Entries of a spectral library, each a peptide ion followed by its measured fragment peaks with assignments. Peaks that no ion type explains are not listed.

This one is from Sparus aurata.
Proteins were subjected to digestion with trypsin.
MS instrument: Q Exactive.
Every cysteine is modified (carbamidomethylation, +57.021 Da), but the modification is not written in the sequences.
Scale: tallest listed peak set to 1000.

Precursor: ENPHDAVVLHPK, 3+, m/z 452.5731
• [102.055,396] "a1"
• [110.071,918] "Imm-H"
• [129.102,984] "y1-H2O"
• [130.086,310] "y1-NH3"
• [147.113,377] "y1"
• [207.124,68] "internal PH-CO"
• [226.082,186] "b2-H2O"
• [226.155,202] "y2-H2O"
• [235.119,353] "internal PH"
• [244.093,91] "b2"
• [244.165,1000] "y2"
• [251.150,301] "internal LH"
• [253.093,81] "internal HD"
• [350.146,121] "internal PHD"
• [350.218,392] "internal VLH"
• [363.213,123] "y3-H2O"
• [381.224,281] "y3"
• [421.183,113] "internal PHDA"
• [494.307,333] "y4"
• [508.287,114] "y9²⁺"
• [520.251,67] "internal PHDAV"
• [575.220,525] "b5-H2O"
• [593.376,447] "y5"
• [646.257,766] "b6-H2O"
• [664.267,84] "b6"
• [745.325,312] "b7-H2O"
• [763.482,70] "y7"
• [878.506,75] "y8"
Match probability: 0.99

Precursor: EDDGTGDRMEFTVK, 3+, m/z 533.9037
• [120.080,479] "Imm-F"
• [129.102,1000] "y1-H2O"
• [130.086,423] "y1-NH3"
• [147.112,650] "y1"
• [217.081,96] "a2"
• [227.065,304] "b2-H2O"
• [245.075,76] "b2"
• [246.180,160] "y2"
• [342.092,120] "b3-H2O"
• [347.227,73] "y3"
• [541.766,443] "y9²⁺"
• [592.290,179] "y10²⁺"
• [611.795,109] "y11-H2O²⁺"
• [620.800,320] "y11²⁺"
• [678.311,178] "y12²⁺"
Match probability: 0.99

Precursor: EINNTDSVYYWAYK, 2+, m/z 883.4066
• [129.102,352] "y1-H2O"
• [130.086,264] "y1-NH3"
• [136.075,347] "Imm-Y"
• [147.112,363] "y1"
• [159.091,284] "Imm-W"
• [201.098,144] "internal NN-CO"
• [215.138,1000] "a2"
• [216.098,233] "internal NT"
• [225.123,298] "b2-H2O"
• [228.134,152] "internal IN"
• [229.092,335] "internal NN"
• [243.133,354] "b2"
• [310.175,560] "y2"
• [339.166,183] "b3-H2O"
• [381.212,887] "y3"
• [554.256,208] "b5-H2O"
• [567.292,755] "y4"
• [730.353,389] "y5"
• [893.412,625] "y6"
• [992.481,209] "y7"
• [1079.516,279] "y8"
• [1194.546,489] "y9"
Match probability: 0.99